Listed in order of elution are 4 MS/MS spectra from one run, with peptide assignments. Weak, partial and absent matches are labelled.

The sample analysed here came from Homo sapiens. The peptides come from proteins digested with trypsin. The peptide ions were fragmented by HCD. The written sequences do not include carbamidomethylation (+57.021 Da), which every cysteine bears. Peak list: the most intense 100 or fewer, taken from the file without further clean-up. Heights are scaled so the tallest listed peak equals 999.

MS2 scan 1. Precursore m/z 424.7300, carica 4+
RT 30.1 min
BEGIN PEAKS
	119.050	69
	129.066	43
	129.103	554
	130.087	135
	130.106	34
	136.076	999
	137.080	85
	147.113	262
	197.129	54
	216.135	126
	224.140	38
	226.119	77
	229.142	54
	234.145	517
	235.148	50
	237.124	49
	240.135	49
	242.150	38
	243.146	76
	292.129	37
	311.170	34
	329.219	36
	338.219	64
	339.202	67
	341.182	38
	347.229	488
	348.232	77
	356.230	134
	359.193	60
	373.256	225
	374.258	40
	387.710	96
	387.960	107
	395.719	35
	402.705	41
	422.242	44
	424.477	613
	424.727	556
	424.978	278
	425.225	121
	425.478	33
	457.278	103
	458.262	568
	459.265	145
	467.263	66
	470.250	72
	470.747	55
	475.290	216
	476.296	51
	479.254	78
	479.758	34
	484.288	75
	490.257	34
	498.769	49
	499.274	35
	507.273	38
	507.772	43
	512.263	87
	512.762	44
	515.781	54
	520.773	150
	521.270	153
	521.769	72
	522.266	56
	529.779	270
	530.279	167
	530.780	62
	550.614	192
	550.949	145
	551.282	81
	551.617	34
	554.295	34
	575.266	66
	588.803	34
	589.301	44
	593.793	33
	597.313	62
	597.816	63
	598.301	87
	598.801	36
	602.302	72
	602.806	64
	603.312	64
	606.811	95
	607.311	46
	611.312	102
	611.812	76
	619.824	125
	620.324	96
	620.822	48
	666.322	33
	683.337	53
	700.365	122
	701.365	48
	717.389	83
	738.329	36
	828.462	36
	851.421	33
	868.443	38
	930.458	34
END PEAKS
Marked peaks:
147.11  y1
234.15  y2
347.23  y3
475.29  y4
868.44  y7
498.77  y8 2+
606.81  y10 2+
243.15  b2
356.23  b3
484.29  b4
700.37  b6
828.46  b7
479.25  b8 2+
529.78  b9 2+
611.31  b10 2+
129.10  y1-H2O
130.09  y1-NH3
216.14  y2-H2O
329.22  y3-H2O
457.28  y4-H2O
458.26  y4-NH3
229.14  y4-H2O 2+
311.17  y5-NH3 2+
851.42  y7-NH3
490.26  y8-NH3 2+
598.30  y10-NH3 2+
226.12  b2-NH3
338.22  b3-H2O
339.20  b3-NH3
467.26  b4-NH3
554.30  b5-NH3
683.34  b6-NH3
470.25  b8-H2O 2+
520.77  b9-H2O 2+
521.27  b9-NH3 2+
602.30  b10-H2O 2+
424.73  prec 4+
242.15  internal LQ
292.13  internal YQ
341.18  internal KET-H2O
359.19  internal KET
136.08  imm(Y)
130.11  y1-H2O isotope
137.08  imm(Y) isotope
235.15  y2 isotope
348.23  y3 isotope
424.98  prec 4+ isotope
425.23  prec 4+ 2nd isotope
425.48  prec 4+ 3rd isotope
459.27  y4-NH3 isotope
476.30  y4 isotope
479.76  b8 2+ isotope
499.27  y8 2+ isotope
521.77  b9-NH3 2+ isotope
530.28  b9 2+ isotope
530.78  b9 2+ 2nd isotope
598.80  y10-NH3 2+ isotope
602.81  b10-H2O 2+ isotope
603.31  b10-H2O 2+ 2nd isotope
607.31  y10 2+ isotope
611.81  b10 2+ isotope
701.37  b6 isotope
Assignment: KNLQSEKETYQLSK
How sure: 99%
Alternatives: nothing close
Mods: none
Bonds covered: 11 of 13
Protein match: WD repeat and coiled-coil-containing protein (WDCP, Q9H6R7)
Protein positions: 546-559
Measured neutral mass: 1694.891 Da

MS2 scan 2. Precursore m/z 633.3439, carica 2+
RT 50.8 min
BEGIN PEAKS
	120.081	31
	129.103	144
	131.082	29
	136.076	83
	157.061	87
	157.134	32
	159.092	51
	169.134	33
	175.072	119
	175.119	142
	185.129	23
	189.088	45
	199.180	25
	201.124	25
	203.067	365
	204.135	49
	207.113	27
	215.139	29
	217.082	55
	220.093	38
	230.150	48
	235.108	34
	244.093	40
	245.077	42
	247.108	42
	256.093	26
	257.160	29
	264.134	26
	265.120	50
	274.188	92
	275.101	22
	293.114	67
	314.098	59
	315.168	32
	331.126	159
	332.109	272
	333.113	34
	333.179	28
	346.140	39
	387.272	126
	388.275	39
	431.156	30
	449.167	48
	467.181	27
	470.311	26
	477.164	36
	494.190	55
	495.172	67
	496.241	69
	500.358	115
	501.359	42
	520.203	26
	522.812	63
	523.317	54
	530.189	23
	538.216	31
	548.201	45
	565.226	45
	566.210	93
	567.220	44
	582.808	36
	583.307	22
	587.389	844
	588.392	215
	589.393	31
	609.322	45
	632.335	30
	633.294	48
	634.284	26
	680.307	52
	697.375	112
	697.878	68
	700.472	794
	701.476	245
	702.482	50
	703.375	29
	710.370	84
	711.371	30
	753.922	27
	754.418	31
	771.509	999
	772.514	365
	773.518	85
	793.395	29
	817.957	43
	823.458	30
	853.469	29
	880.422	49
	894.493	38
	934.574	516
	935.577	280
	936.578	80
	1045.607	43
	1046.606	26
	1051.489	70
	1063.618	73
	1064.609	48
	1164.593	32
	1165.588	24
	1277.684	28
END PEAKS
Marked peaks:
175.12  y1
274.19  y2
387.27  y3
500.36  y4
587.39  y5
700.47  y6
771.51  y7
934.57  y8
1063.62  y9
203.07  b2
332.11  b3
495.17  b4
566.21  b5
257.16  y2-NH3
1045.61  y9-H2O
314.10  b3-H2O
477.16  b4-H2O
548.20  b5-H2O
175.07  a2
467.18  a4
538.22  a5
157.13  internal AI-CO
185.13  internal AI
201.12  internal IS
207.11  internal YA-CO
217.08  internal DQ(+0.98)-CO
235.11  internal YA
245.08  internal DQ(+0.98)
265.12  internal Q(+0.98)Y-CO
293.11  internal Q(+0.98)Y
136.08  imm(Y)
333.11  b3 isotope
388.28  y3 isotope
501.36  y4 isotope
588.39  y5 isotope
589.39  y5 2nd isotope
701.48  y6 isotope
702.48  y6 2nd isotope
772.51  y7 isotope
773.52  y7 2nd isotope
935.58  y8 isotope
936.58  y8 2nd isotope
1046.61  y9-H2O isotope
Assignment: SDQ(+0.98)YAISLIVR
How sure: 95%
Alternatives: nothing close
Mods: deamidation on Q3
Bonds covered: 9 of 10
Protein match: WD repeat and coiled-coil-containing protein (WDCP, Q9H6R7)
Protein positions: 419-429
Measured neutral mass: 1264.673 Da

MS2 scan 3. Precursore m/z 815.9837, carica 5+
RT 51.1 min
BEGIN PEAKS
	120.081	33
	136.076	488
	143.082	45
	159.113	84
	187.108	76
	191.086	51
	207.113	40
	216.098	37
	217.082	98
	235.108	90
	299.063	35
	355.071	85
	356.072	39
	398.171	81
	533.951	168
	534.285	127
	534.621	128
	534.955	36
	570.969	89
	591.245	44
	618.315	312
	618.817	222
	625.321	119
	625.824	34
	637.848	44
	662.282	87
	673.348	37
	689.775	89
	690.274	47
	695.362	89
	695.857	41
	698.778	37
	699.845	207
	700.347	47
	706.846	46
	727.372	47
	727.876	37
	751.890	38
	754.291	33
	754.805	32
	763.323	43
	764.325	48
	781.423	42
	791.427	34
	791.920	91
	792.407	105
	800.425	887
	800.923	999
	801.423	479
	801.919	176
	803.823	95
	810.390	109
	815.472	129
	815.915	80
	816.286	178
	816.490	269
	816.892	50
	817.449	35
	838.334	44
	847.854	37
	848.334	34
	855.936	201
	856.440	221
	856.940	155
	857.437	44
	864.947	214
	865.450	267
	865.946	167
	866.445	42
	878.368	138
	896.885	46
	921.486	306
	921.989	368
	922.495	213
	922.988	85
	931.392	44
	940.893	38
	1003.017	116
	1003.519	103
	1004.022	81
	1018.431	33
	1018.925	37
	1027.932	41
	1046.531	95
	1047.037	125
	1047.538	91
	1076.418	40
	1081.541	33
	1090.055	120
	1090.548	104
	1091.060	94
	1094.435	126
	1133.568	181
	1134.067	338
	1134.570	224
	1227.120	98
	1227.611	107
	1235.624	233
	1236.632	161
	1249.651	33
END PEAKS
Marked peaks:
673.35  y5
810.39  y6
637.85  y10 2+
695.36  y11 2+
751.89  y12 2+
800.43  y13 2+
533.95  y13 3+
864.95  y14 2+
921.49  y15 2+
1003.02  y16 2+
1046.53  y17 2+
1090.06  y18 2+
1133.57  y19 2+
591.25  b5
662.28  b6
763.32  b7
878.37  b8
1094.44  b10
698.78  b13 2+
791.43  y13-H2O 2+
791.92  y13-NH3 2+
855.94  y14-H2O 2+
1081.54  y18-NH3 2+
1076.42  b10-H2O
689.78  b13-H2O 2+
754.29  b14-H2O 2+
803.82  b15-H2O 2+
847.85  b16-NH3 2+
896.89  b17-H2O 2+
940.89  b18-NH3 2+
1027.93  b20-NH3 2+
191.09  a2
159.11  internal VS-CO
187.11  internal VS
216.10  internal TN
217.08  internal TD
120.08  imm(F)
136.08  imm(Y)
534.29  y13 3+ isotope
534.62  y13 3+ 2nd isotope
534.96  y13 3+ 3rd isotope
690.27  b13-H2O 2+ isotope
800.92  y13 2+ isotope
801.42  y13 2+ 2nd isotope
801.92  y13 2+ 3rd isotope
856.44  y14-H2O 2+ isotope
856.94  y14-H2O 2+ 2nd isotope
857.44  y14-H2O 2+ 3rd isotope
865.45  y14 2+ isotope
865.95  y14 2+ 2nd isotope
866.45  y14 2+ 3rd isotope
921.99  y15 2+ isotope
922.50  y15 2+ 2nd isotope
922.99  y15 2+ 3rd isotope
1003.52  y16 2+ isotope
1004.02  y16 2+ 2nd isotope
1047.04  y17 2+ isotope
1047.54  y17 2+ 2nd isotope
1090.55  y18 2+ isotope
1134.07  y19 2+ isotope
1134.57  y19 2+ 2nd isotope
Assignment: SMDKEATDSETNSEVSVSSSYLEPLDLTHIHFNQHK
How sure: 99%
Alternatives: nothing close
Mods: none
Bonds covered: 18 of 35
Protein match: WD repeat and coiled-coil-containing protein (WDCP, Q9H6R7)
Protein positions: 259-294
Measured neutral mass: 4074.882 Da

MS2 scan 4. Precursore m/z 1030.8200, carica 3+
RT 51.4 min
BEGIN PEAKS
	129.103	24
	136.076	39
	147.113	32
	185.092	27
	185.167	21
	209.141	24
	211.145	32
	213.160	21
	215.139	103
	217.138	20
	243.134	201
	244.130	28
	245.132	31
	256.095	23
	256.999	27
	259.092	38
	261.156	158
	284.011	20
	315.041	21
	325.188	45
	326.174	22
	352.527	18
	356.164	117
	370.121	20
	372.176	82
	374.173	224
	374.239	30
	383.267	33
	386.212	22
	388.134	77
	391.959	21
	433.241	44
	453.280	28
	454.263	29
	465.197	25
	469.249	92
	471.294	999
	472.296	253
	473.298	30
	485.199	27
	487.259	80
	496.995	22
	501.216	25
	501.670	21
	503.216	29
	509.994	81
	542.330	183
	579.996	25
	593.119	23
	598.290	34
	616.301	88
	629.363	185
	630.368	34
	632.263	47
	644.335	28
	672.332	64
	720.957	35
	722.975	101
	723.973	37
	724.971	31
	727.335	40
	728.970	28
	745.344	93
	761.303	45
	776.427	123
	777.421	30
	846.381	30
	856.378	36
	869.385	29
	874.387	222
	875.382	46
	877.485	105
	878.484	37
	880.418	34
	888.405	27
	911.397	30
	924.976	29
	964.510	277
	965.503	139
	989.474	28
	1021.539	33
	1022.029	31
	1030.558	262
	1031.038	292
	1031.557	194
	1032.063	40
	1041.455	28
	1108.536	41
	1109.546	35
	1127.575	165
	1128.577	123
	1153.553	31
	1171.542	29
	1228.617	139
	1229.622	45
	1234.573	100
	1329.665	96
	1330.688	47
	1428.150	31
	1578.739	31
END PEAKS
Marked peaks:
147.11  y1
261.16  y2
374.24  y3
471.29  y4
542.33  y5
629.36  y6
776.43  y7
877.49  y8
964.51  y9
1127.58  y10
1228.62  y11
1329.67  y12
1108.54  y21 2+
243.13  b2
374.17  b3
487.26  b4
616.30  b5
745.34  b6
874.39  b7
1171.54  b10
129.10  y1-H2O
244.13  y2-NH3
453.28  y4-H2O
454.26  y4-NH3
356.16  b3-H2O
469.25  b4-H2O
598.29  b5-H2O
727.34  b6-H2O
856.38  b7-H2O
1153.55  b10-H2O
215.14  a2
185.09  internal PS
211.15  internal PL
217.14  internal IM-CO
245.13  internal IM
259.09  internal EE
325.19  internal PLN
372.18  internal LEE
388.13  internal EEE
501.22  internal LEEE
503.22  internal MLEE
136.08  imm(Y)
472.30  y4 isotope
473.30  y4 2nd isotope
630.37  y6 isotope
875.38  b7 isotope
878.48  y8 isotope
1128.58  y10 isotope
1229.62  y11 isotope
Assignment: EIMLEEEPSITSGESQTTYSTFSAPLNK as its M+1 isotope
How sure: 75%
Alternatives: EIMLEEEPSITSGESQ(+0.98)TTYSTFSAPLNK (15%)
Protein match: WD repeat and coiled-coil-containing protein (WDCP, Q9H6R7)
Protein positions: 430-457
Measured neutral mass: 3089.438 Da (M+1 peak)